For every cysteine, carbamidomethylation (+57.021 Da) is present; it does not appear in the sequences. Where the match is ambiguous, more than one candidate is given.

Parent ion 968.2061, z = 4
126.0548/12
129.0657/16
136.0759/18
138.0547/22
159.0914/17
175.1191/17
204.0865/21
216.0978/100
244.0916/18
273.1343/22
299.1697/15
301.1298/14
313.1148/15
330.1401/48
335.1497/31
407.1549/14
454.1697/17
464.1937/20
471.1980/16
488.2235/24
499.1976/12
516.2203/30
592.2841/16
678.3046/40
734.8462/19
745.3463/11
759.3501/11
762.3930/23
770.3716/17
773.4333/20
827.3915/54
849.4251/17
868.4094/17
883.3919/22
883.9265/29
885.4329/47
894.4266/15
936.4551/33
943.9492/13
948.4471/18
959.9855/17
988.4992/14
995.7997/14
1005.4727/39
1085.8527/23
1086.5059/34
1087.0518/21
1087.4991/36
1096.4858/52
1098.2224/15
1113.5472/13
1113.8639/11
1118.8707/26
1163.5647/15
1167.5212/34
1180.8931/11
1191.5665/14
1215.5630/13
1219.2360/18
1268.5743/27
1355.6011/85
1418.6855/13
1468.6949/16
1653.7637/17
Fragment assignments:
| m/z | ion |
|---|---|
| 175.1191 | y1+ |
| 335.1497 | y2+ |
| 464.1937 | y3+ |
| 592.2841 | y4+ |
| 762.3930 | y6+ |
| 849.4251 | y7+ |
| 936.4551 | y8+ |
| 1096.4858 | y9+ |
| 1167.5212 | y10+ |
| 1268.5743 | y11+ |
| 1355.6011 | y12+ |
| 678.3046 | y12++ |
| 1468.6949 | y13+ |
| 734.8462 | y13++ |
| 770.3716 | y14++ |
| 1653.7637 | y15+ |
| 827.3915 | y15++ |
| 883.9265 | y16++ |
| 948.4471 | y17++ |
| 1005.4727 | y18++ |
| 1215.5630 | y21++ |
| 995.7997 | y26+++ |
| 1085.8527 | y28+++ |
| 1118.8707 | y29+++ |
| 1180.8931 | y30+++ |
| 216.0978 | b2+ |
| 330.1401 | b3+ |
| 516.2203 | b4+ |
| 885.4329 | b7+ |
| 313.1148 | b3-NH3+ |
| 499.1976 | b4-NH3+ |
| 868.4094 | b7-NH3+ |
| 1163.5647 | b10-NH3+ |
| 488.2235 | a4+ |
| 244.0916 | NE internal |
| 273.1343 | NW-CO internal |
| 299.1697 | INA internal |
| 301.1298 | NW internal |
| 407.1549 | YNE internal |
| 136.0759 | Y immonium |
| 159.0914 | W immonium |
ID: TNNWVNRPPTLM(ox)EQYNEINAISTACSSGLKECR
Match probability: 99%
Competing matches: none
Formula: C161H257N49O56S3; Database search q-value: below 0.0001; Source protein: Aminopeptidase N (Anpep, P97449); Protein positions: 736-768; Organism: Mus musculus; Order not shown by the fragments: T1-N2, N6-R7, P8-M12, E13-Y15, G28-L29

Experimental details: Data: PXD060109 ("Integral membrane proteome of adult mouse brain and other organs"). The sample was obtained from Mus musculus. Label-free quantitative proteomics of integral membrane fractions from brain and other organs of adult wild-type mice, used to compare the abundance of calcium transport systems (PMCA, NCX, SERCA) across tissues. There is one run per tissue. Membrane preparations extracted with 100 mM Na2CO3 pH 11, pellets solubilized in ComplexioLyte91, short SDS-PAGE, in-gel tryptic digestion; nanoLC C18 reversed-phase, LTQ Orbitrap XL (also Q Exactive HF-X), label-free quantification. Sample details: genotype: wild type; material: intestine; extract: integral membrane fraction (carbonate-extracted); time: adult. Digest: trypsin.